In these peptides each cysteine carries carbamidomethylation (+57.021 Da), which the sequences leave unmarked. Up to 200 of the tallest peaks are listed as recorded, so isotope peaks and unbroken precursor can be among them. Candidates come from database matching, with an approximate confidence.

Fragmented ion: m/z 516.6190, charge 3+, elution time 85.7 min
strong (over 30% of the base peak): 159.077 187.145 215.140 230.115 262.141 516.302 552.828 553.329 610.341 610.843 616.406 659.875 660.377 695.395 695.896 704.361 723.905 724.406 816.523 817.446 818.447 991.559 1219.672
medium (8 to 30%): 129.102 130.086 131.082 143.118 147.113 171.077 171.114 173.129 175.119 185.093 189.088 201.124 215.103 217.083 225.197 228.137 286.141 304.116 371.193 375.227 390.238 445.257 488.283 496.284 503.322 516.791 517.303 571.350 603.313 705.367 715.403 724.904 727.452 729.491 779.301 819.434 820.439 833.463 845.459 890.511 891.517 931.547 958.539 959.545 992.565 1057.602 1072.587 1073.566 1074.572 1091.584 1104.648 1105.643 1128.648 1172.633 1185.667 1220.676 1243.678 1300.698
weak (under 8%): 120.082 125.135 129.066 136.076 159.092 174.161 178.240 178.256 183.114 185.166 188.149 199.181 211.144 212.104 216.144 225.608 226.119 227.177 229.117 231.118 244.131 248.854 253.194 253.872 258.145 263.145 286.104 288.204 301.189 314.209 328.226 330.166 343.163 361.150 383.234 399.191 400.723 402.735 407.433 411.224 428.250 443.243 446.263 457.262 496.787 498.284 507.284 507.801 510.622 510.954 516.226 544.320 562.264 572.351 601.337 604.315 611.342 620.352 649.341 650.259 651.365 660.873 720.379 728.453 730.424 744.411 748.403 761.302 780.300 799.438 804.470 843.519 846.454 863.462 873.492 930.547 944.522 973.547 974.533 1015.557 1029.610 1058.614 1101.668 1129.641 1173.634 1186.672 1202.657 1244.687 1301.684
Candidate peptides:
  TGAVDLTYRPVIDK [very high]
Modified residues: none
Formula: C69H114N18O22
Monoisotopic mass: 1546.8355 Da
Mass error: -0.2 ppm
Bonds covered: 12 of 13
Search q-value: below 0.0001
Protein match: Succinate dehydrogenase [ubiquinone] flavoprotein subunit, mitochondrial (sdha-2, O44954)
Taxon: Caenorhabditis elegans
Stretches of unproven order: P10-V11
What each peak is: 147.11 -> y1, 262.14 -> y2, 375.23 -> y3, 571.35 -> y5, 727.45 -> y6, 890.51 -> y7, 991.56 -> y8, 496.28 -> y8++, 1104.65 -> y9, 552.83 -> y9++, 1219.67 -> y10, 610.34 -> y10++, 659.88 -> y11++, 695.40 -> y12++, 723.91 -> y13++, 159.08 -> b2, 230.12 -> b3, 129.10 -> y1-H2O, 130.09 -> y1-NH3, 244.13 -> y2-H2O, 873.49 -> y7-NH3, 973.55 -> y8-H2O, 974.53 -> y8-NH3, 1202.66 -> y10-NH3, 601.34 -> y10-H2O++, 651.37 -> y11-NH3++, 212.10 -> b3-H2O, 131.08 -> a2, 510.62 -> prec-H2O+++, 129.07 -> GA internal, 143.12 -> AV-CO internal, 171.11 -> AV internal, 187.15 -> LT-CO internal, 201.12 -> DL-CO internal, 215.10 -> VD internal, 215.14 -> LT internal, 228.14 -> GAV internal, 229.12 -> DL internal, 286.14 -> AVD internal, 330.17 -> DLT internal, 343.16 -> GAVD internal, 136.08 -> imm. Y, 188.15 -> LT-CO internal isotope, 216.14 -> LT internal isotope, 231.12 -> b3 isotope, 263.15 -> y2 isotope, 496.79 -> y8++ isotope, 510.95 -> prec-H2O+++ isotope, 553.33 -> y9++ isotope, 572.35 -> y5 isotope, 610.84 -> y10++ isotope, 611.34 -> y10++ 2nd isotope, 660.38 -> y11++ isotope, 660.87 -> y11++ 2nd isotope, 695.90 -> y12++ isotope, 724.41 -> y13++ isotope, 724.90 -> y13++ 2nd isotope, 728.45 -> y6 isotope, 891.52 -> y7 isotope, 992.57 -> y8 isotope, 1105.64 -> y9 isotope, 1220.68 -> y10 isotope

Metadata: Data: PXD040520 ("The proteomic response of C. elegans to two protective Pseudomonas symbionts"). The sample originates from Caenorhabditis elegans. Conditions of this sample: material: whole body; genotype: wild type; treatment: Escherichia coli OP50 (control); time: 12 h post L4 (young adult); medium: peptone-free medium plates. Protein digestion was performed with trypsin. Recorded with HCD fragmentation (instrument: Orbitrap Fusion Lumos).